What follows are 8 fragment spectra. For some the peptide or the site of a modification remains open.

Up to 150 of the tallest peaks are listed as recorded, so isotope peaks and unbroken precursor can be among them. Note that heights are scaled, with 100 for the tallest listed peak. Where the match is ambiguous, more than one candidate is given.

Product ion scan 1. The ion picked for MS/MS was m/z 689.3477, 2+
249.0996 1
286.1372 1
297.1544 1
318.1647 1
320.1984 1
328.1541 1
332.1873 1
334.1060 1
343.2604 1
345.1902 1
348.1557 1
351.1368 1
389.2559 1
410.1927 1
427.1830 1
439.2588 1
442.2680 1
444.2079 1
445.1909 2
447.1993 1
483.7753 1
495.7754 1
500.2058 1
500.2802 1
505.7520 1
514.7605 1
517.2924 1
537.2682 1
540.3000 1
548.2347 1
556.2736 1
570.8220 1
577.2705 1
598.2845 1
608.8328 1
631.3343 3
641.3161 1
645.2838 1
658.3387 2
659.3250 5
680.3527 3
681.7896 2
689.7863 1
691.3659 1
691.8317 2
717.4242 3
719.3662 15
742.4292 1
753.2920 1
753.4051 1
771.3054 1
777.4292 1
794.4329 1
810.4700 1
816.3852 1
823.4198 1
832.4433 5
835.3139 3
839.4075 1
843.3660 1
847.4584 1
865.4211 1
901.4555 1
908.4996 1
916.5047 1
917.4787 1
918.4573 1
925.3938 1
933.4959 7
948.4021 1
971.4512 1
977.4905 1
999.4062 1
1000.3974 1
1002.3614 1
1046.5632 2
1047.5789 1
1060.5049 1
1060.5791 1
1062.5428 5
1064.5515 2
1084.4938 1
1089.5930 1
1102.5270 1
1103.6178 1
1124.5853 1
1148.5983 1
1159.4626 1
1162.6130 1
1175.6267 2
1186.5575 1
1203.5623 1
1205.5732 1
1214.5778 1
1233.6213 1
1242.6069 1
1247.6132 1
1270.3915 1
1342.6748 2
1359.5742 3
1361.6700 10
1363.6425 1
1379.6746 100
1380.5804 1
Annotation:
719.37 y6
933.50 y7
1062.54 y8
1175.63 y9
445.19 b4
659.33 b5
1102.53 b9
1203.56 b10
500.28 y4-NH3
427.18 b4-H2O
641.32 b5-H2O
843.37 b7-H2O
1186.56 b10-NH3
444.21 SDQL internal
Call: DSLEK(+86.04)SDQLTR
ID confidence: 0.40

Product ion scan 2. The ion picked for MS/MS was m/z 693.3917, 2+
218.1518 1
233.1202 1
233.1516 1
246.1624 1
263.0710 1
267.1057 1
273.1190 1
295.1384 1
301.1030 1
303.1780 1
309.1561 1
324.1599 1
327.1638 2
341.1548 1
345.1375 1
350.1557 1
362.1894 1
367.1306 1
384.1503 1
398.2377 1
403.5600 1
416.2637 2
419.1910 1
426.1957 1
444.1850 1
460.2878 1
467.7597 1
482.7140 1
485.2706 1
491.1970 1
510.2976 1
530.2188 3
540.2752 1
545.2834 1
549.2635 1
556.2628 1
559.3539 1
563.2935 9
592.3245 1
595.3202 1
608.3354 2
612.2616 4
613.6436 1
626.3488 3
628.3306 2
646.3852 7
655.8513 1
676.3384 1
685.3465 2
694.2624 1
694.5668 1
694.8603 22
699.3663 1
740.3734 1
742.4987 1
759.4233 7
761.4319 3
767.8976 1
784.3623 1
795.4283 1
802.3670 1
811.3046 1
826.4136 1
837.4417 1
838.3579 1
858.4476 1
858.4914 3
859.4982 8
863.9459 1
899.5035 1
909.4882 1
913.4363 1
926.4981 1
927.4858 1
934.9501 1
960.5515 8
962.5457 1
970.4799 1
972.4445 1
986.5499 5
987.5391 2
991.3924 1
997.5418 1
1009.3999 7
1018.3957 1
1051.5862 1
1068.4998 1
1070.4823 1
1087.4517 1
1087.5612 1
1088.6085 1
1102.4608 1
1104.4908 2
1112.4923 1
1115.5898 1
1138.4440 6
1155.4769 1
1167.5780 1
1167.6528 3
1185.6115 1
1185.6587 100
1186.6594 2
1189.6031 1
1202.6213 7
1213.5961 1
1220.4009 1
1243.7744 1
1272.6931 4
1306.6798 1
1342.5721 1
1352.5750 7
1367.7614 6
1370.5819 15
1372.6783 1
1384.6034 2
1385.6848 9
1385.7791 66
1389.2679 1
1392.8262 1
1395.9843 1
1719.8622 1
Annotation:
460.29 y3
559.35 y4
646.39 y5
859.50 y7
960.55 y8
1088.61 y9
1185.66 y10
1272.69 y11
626.35 b6
926.50 b9
997.54 b10
1167.65 y10-H2O
628.33 y11-NH3²⁺
608.34 b6-H2O
1385.78 precursor
309.16 PQT-H2O internal
327.16 PQT internal
540.28 PQTVN internal
1186.66 y10 13C
Call: LSPQTVNSVAK(+86.04)R
ID confidence: 0.90
Mods: hydroxyisobutyrylation on K11; Intensity explained: 53%; Bond coverage: 10 of 11; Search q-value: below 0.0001; From protein: Sorcin (Sri, Q6P069)

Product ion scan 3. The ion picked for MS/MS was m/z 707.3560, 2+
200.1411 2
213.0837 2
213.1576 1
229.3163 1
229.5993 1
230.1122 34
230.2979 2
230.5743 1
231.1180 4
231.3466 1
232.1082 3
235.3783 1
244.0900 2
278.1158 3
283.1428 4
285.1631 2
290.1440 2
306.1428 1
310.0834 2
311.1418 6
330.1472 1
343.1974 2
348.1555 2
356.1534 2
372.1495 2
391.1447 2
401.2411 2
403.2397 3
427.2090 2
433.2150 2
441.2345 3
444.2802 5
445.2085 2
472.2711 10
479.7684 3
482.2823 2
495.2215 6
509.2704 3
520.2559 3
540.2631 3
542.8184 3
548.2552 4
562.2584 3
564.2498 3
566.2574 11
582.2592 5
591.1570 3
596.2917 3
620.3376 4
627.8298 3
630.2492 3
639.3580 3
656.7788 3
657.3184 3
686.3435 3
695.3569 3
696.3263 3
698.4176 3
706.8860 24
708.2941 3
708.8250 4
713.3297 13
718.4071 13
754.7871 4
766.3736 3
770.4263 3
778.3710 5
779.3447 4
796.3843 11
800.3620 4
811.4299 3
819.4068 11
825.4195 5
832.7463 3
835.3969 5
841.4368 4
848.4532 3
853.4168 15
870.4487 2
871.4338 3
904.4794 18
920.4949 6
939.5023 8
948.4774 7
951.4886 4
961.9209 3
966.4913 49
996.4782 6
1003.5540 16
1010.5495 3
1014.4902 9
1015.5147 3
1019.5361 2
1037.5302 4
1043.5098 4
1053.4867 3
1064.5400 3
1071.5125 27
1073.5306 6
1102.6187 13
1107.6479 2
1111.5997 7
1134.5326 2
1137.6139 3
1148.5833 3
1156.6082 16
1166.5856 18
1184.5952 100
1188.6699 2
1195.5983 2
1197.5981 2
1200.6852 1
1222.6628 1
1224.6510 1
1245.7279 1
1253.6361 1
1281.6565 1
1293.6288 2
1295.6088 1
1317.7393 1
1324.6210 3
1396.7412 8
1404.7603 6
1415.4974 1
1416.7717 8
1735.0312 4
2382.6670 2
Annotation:
230.11 y2
343.20 y3
848.45 y7
1195.60 y10
566.26 b5
713.33 b6
800.36 b7
1014.49 b8
1071.51 b9
1184.60 b10
1281.66 b11
213.08 y2-NH3
548.26 b5-H2O
996.48 b8-H2O
1166.59 b10-H2O
1156.61 a10
330.15 PSY-H2O internal
348.16 PSY internal
495.22 FPSY internal
582.26 PSYFS internal
796.38 PSYFSK(+86.04) internal
231.12 y2 13C
Call: AFPSYFSK(+86.04)GIPN
ID confidence: 0.90
Mods: hydroxyisobutyrylation on K8; Intensity explained: 39%; Bond coverage: 8 of 11; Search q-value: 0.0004; From protein: Cytochrome b-c1 complex subunit 8 (Uqcrq, Q9CQ69); Specificity: one end was not made by the enzyme

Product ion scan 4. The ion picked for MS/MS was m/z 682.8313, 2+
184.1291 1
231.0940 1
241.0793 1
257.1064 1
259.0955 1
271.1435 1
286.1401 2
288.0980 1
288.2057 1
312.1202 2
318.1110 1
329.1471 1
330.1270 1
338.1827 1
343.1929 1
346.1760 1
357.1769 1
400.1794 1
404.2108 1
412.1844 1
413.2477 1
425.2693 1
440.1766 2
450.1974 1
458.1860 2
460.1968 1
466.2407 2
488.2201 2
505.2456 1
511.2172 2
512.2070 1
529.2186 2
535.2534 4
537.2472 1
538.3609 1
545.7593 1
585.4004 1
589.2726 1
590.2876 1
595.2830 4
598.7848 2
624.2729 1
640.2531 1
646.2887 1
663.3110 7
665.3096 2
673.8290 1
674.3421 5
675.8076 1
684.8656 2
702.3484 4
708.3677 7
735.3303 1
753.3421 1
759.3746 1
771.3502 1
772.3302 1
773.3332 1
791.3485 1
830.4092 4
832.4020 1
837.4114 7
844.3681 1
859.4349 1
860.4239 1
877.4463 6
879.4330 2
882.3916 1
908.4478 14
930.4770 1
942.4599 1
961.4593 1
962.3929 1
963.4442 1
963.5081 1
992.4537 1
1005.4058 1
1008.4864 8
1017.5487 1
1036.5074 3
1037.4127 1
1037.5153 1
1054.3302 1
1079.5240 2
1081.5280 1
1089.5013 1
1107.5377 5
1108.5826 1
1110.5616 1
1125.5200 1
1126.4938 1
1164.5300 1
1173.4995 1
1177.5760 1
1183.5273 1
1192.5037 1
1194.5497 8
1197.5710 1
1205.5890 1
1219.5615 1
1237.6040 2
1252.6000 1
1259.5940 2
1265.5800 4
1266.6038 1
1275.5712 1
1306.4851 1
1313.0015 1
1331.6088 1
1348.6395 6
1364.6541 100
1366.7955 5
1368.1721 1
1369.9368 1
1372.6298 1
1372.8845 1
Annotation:
404.21 y3
535.25 y4
663.31 y5
877.45 y6
1008.49 y7
1079.52 y8
1194.55 y9
1265.58 y10
286.14 b3
357.18 b4
488.22 b5
702.35 b6
830.41 b7
1089.50 b9
646.29 y5-NH3
859.43 y6-H2O
860.42 y6-NH3
673.83 precursor-H2O²⁺
1364.65 precursor
318.11 DAM internal
Call: VADAMK(+86.04)QMQEK
ID confidence: 0.90
Mods: hydroxyisobutyrylation on K6; Intensity explained: 56%; Bond coverage: 9 of 10; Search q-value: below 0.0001; From protein: Synaptic vesicle membrane protein VAT-1 homolog (Vat1, Q62465)

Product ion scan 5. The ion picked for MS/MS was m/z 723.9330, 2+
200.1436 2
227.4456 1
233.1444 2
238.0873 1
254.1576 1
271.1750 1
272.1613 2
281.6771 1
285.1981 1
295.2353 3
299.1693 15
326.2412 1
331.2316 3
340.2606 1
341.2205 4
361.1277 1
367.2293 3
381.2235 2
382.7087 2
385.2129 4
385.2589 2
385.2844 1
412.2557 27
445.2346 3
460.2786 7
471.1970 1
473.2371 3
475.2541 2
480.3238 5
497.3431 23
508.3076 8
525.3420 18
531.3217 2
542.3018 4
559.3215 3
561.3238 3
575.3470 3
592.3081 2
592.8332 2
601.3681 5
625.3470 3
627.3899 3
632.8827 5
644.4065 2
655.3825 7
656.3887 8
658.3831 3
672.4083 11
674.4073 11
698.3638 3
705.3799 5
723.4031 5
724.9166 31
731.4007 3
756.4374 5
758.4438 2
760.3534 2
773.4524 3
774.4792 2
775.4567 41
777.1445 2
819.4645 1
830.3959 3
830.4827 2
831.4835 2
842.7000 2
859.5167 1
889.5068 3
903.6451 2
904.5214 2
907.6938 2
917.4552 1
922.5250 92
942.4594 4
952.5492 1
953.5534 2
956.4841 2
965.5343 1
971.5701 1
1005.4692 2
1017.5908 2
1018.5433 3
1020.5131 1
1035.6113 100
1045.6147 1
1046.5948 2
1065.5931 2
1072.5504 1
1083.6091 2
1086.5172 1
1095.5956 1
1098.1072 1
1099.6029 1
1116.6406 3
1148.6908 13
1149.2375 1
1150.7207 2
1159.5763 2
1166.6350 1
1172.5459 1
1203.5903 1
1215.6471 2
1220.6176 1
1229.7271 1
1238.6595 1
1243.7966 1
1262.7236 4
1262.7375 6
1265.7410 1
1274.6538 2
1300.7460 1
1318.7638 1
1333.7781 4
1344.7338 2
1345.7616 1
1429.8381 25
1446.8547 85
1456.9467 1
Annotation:
331.23 y3
460.28 y4
674.41 y5
775.46 y6
922.53 y7
1035.61 y8
1148.69 y9
1262.74 y10
1333.78 y11
299.17 b3
412.26 b4
525.34 b5
672.41 b6
773.45 b7
1116.64 b9
1229.73 b10
1300.75 b11
656.39 y5-H2O
758.44 y6-NH3
904.52 y7-H2O
1017.59 y8-H2O
658.38 y11-H2O²⁺
508.31 b5-NH3
655.38 b6-NH3
756.44 b7-NH3
1099.60 b9-NH3
271.18 a3
497.34 a5
1446.85 precursor
341.22 NIL internal
Call: LANILFTK(+86.04)ELAK
ID confidence: 0.90
Mods: hydroxyisobutyrylation on K8; Intensity explained: 69%; Bond coverage: 11 of 11; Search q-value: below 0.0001

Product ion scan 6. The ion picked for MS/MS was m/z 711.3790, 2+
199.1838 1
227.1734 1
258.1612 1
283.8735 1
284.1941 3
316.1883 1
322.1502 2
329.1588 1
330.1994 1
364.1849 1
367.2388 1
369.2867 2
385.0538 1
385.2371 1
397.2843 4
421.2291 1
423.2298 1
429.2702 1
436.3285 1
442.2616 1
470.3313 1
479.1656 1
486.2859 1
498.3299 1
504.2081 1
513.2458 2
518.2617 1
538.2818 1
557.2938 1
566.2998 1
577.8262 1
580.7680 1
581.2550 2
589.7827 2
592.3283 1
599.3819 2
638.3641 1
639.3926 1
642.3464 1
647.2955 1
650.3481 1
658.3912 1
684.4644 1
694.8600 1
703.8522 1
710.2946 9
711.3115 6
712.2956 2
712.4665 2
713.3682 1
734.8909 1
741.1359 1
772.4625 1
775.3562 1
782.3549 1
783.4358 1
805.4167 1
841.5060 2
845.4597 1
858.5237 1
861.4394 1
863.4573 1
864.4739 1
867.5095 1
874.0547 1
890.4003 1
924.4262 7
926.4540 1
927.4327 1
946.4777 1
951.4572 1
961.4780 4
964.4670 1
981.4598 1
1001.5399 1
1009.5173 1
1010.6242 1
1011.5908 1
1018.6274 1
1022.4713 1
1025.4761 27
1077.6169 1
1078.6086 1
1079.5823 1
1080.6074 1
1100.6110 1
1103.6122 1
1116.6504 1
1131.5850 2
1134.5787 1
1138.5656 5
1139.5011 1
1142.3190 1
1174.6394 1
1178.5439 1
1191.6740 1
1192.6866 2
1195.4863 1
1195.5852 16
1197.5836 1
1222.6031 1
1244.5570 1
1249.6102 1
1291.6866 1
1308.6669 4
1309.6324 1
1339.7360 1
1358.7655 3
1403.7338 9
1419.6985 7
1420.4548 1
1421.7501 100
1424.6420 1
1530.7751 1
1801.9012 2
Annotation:
322.15 y2
421.23 y3
581.26 y4
924.43 y6
1025.48 y7
513.25 y7²⁺
1138.57 y8
1195.59 y9
1308.67 y10
227.17 b2
284.19 b3
397.28 b4
498.33 b5
841.51 b7
1001.54 b8
1100.61 b9
961.48 y7-CH4SO
1131.59 y9-CH4SO
1178.54 y9-NH3
589.78 y9-NH3²⁺
199.18 a2
369.29 a4
470.33 a5
1421.75 precursor
429.27 ITK(+86.04) internal
Call: LLGITK(+86.04)EC(+57.02)VM(+15.99)R
ID confidence: 0.90
Mods: hydroxyisobutyrylation on K6, carbamidomethylation on C8 and oxidation on M10; Intensity explained: 68%; Bond coverage: 8 of 10; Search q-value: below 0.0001; From protein: Talin-1 (Tln1, P26039)

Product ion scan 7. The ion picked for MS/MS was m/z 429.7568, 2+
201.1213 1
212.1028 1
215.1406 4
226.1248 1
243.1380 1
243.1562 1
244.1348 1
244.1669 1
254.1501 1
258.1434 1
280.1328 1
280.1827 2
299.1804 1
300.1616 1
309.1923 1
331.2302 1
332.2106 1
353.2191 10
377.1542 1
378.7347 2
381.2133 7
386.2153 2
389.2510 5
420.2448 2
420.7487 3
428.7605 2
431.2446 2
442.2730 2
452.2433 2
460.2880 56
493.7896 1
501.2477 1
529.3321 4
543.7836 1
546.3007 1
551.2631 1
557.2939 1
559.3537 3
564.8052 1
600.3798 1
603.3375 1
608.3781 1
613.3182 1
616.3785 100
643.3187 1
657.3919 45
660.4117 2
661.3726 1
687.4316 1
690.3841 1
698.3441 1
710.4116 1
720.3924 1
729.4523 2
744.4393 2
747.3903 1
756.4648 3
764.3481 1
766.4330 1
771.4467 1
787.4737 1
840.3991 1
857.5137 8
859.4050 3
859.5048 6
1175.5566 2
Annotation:
389.25 y2
460.29 y3
559.35 y4
280.18 y4²⁺
616.38 y5
729.45 y6
243.14 b2
381.21 b4-H2O
452.24 b5-H2O
215.14 a2
420.75 precursor-H2O²⁺
Call: EIGVAK(+86.04)R
ID confidence: 0.90
Mods: hydroxyisobutyrylation on K6; Intensity explained: 58%; Bond coverage: 5 of 6; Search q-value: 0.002; From protein: Polyribonucleotide nucleotidyltransferase 1, mitochondrial (Pnpt1, Q8K1R3)

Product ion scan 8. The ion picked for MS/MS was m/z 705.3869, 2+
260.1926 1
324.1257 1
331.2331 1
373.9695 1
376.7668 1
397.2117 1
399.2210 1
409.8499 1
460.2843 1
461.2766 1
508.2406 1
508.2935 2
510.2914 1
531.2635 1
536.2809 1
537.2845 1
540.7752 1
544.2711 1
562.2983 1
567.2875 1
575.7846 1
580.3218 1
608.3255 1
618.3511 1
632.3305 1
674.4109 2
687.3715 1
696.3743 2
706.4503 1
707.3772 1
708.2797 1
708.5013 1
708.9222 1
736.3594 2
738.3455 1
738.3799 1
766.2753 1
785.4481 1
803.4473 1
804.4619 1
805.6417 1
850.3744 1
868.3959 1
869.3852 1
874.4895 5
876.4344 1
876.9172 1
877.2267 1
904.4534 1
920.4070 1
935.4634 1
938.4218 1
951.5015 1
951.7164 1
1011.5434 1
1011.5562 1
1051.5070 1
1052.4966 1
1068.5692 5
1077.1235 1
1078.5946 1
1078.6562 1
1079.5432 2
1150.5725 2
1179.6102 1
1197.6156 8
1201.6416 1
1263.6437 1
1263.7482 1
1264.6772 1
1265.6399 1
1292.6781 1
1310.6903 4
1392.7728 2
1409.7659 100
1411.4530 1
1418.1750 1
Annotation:
260.19 y2
331.23 y3
460.28 y4
674.41 y5
803.45 y6
874.49 y7
1011.56 y8
1068.57 y9
1197.62 y10
1310.69 y11
399.22 b4
536.28 b5
736.36 b7
1079.54 b9
1150.57 b10
575.78 b10²⁺
1263.64 b11
632.33 b11²⁺
785.45 y6-H2O
1179.61 y10-H2O
1292.68 y11-H2O
531.26 b9-H2O²⁺
567.29 b10-NH3²⁺
696.37 precursor-H2O²⁺
1409.77 precursor
Call: VLEGHAEK(+86.04)EALK
ID confidence: 0.85
Mods: hydroxyisobutyrylation on K8; Intensity explained: 87%; Bond coverage: 11 of 11; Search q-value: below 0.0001; From protein: Lupus La protein homolog (Ssb, P32067)

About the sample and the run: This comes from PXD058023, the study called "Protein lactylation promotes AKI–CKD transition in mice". The biological material was derived from Mus musculus. Kidney tissue ground in liquid nitrogen and lysed in 8 M urea with deacetylase inhibitors (NAM, TSA). Proteins reduced with DTT, alkylated with iodoacetamide and digested with trypsin. Lactyl-lysine peptides enriched, analysed by LC-MS/MS on a timsTOF Pro. Proteolytic enzyme: trypsin. Mass spectrometer used: timsTOF Pro. Multiply charged fragments may be listed at their singly charged m/z, since the data were charge-deconvoluted.